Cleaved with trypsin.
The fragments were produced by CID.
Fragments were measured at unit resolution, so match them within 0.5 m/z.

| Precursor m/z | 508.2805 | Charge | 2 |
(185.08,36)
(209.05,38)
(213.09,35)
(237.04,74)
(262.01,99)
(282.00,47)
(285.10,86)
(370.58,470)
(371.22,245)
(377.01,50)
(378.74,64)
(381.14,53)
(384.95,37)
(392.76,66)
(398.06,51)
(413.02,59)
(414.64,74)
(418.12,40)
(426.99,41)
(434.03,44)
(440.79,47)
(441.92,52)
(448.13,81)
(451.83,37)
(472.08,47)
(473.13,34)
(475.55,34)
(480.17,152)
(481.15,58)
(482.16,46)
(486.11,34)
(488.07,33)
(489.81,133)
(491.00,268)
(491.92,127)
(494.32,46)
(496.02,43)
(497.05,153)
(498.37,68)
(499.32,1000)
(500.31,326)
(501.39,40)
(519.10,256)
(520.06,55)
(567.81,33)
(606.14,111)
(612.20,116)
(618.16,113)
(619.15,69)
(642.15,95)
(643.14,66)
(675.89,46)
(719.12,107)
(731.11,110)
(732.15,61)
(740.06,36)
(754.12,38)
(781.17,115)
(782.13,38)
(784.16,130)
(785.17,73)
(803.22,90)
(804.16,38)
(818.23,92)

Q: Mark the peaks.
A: 262.01 y2, 285.10 b3, 377.01 y3, 381.14 b4-NH3, 398.06 b4, 448.13 y4, 480.17 b5-NH3, 481.15 b5-NH3 isotope, 497.05 b5, 499.32 parent-H2O^2+, 519.10 y5, 520.06 y5 isotope, 618.16 y6

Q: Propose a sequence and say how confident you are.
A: QGVIVAADSR 99%